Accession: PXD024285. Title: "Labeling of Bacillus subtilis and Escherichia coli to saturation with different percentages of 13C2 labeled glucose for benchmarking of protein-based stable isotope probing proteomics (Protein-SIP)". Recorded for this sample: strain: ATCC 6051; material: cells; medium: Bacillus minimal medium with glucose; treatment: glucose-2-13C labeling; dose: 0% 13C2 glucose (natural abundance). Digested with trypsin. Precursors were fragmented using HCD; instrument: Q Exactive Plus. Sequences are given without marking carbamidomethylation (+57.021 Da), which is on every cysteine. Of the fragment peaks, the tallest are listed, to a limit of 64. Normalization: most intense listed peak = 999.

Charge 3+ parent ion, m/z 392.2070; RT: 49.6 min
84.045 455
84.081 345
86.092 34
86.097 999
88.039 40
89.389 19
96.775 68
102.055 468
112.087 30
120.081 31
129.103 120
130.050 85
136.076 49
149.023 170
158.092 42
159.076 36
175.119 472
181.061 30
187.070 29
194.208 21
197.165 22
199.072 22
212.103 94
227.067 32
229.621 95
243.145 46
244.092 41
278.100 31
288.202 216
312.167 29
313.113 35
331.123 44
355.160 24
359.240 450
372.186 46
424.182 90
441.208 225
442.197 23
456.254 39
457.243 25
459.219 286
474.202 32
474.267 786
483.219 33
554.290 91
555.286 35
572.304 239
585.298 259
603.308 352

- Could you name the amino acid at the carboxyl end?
  Arginine, written R.

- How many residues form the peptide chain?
  A total of 10 residues.

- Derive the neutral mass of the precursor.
  With 1.00728 as the proton mass, (m/z − 1.00728) × 3 = 1173.599 Da.

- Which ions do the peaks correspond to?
  y1 +R 175.119; y2 +L 288.202; y3 +A 359.240; y4 +D 474.267; y5 +E 603.308; b2 +KN 243.145; b3 +E 372.186; b4 +S 459.219; b5 +L 572.304; y1-17 158.092; y4-18 456.254; y4-17 457.243; y5-18 585.298; b3-17 355.160; b4-18 441.208; b4-17 442.197; b5-18 554.290; internal DA-28 159.076; internal DA 187.070; internal NE 244.092; internal NES-18 313.113; internal NES 331.123; E-18 immonium 84.045; K-17 immonium 84.081; L/I immonium 86.097; D immonium 88.039; E immonium 102.055; R-17 immonium 112.087

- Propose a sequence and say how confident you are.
  KNESLEDALR
Est. probability: 0.99
Competing matches: none found

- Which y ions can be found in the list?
  y1, y2, y3, y4 and y5.

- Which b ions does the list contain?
  b2, b3, b4 and b5.

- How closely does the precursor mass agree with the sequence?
  +0.2 ppm, based on a calculated m/z of 392.2069.

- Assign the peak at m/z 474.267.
  m/z 474.267 is assigned as y4, that is, the last 4 residues (DALR), charge 1+.